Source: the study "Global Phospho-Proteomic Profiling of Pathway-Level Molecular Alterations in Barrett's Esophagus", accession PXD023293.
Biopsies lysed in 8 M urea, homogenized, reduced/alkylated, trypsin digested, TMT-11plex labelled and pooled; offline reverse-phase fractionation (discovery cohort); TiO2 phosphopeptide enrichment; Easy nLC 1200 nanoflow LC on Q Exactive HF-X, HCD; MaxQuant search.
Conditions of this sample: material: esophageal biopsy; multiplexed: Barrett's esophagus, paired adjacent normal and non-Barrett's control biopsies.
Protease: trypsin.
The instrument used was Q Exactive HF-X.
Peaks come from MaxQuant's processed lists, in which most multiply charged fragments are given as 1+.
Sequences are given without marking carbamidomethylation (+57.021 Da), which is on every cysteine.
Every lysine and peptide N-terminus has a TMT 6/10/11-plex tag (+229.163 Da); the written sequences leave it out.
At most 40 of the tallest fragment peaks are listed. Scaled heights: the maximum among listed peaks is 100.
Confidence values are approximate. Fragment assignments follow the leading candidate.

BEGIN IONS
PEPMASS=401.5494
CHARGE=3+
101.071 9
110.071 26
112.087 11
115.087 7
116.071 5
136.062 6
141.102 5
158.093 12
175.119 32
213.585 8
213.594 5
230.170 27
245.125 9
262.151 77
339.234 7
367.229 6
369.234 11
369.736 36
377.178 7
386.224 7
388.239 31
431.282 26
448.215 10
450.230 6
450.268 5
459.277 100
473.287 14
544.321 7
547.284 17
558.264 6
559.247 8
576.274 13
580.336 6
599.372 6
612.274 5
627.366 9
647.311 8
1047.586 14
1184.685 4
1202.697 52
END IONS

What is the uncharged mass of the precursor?
Applying (m/z − 1.00728) × 3 yields 1201.626 Da.

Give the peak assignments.
y1 +R at 175.12 | y2 +S at 262.15 | y3 +D at 377.18 | y4 +A at 448.22 | y5 +Q at 576.27 | y6 +A at 647.31 | b2 +TG at 388.24 | b3 +A at 459.28 | b5 +PA at 627.37 | y1-NH3 at 158.09 | y2-NH3 at 245.13 | y5-H2O at 558.26 | y5-NH3 at 559.25 | a3 at 431.28 | a5 at 599.37 | Imm-Q at 101.07 | Imm-R-NH3 at 112.09 | intact tag at 230.17

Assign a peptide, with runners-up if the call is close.
TGAPAQADSR
Estimated probability: 99%

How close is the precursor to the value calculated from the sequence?
m/z calculated: 401.5491. Resulting error: +0.8 ppm.

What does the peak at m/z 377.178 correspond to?
What appears at m/z 377.178 is y3, namely the last 3 residues (DSR), charge 1+.

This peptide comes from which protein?
Transcription factor BTF3 (BTF3, P20290), residues 4 to 13.